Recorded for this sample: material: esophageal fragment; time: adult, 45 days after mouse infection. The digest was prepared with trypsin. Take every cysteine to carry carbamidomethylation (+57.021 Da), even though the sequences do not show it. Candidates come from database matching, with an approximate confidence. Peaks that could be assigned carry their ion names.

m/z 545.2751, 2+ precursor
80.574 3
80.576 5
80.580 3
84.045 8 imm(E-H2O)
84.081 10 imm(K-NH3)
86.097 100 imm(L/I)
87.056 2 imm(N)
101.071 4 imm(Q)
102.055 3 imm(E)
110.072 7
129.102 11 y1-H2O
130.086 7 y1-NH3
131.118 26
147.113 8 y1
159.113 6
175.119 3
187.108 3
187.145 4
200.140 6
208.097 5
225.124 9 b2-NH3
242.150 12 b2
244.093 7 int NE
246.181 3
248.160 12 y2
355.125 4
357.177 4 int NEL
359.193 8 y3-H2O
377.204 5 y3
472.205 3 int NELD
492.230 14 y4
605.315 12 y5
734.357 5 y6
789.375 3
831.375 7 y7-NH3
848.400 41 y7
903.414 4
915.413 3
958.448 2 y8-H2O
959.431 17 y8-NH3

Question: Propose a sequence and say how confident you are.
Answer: LQNELDETK (0.99)

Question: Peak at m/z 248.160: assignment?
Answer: Ion y2 is the peak at m/z 248.160: the last 2 residues (TK), charge 1+.

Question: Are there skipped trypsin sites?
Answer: It has none.